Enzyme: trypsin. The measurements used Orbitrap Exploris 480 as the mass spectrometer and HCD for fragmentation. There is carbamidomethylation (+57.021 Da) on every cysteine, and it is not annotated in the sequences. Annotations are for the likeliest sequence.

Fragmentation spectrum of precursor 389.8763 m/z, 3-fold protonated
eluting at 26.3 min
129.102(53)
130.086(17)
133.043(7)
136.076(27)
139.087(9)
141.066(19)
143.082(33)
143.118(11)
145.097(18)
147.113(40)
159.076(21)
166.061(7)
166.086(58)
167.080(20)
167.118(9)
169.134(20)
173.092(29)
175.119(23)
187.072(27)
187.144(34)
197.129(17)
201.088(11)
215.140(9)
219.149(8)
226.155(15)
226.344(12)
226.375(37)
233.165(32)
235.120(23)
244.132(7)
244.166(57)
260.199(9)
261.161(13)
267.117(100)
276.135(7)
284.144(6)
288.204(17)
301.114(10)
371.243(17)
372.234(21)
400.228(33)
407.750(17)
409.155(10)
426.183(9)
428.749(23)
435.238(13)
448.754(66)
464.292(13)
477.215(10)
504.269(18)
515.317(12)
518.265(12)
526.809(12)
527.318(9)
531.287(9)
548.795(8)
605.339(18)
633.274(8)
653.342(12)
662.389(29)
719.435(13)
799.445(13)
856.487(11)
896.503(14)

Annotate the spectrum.
129.102 = y1-H2O | 130.086 = y1-NH3 | 143.082 = b2 | 147.113 = y1 | 226.155 = y2-H2O | 244.132 = a3 | 244.166 = y2 | 400.228 = y7 2+ | 448.754 = y8 2+ | 504.269 = y9-H2O 2+ | 515.317 = y5 | 548.795 = y10 2+ | 653.342 = internal PHFGTL | 662.389 = y6 | 799.445 = y7 | 896.503 = y8

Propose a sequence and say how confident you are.
AAEPHFGTLPK
Confidence: secure

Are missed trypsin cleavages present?
No missed sites.

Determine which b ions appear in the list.
b2.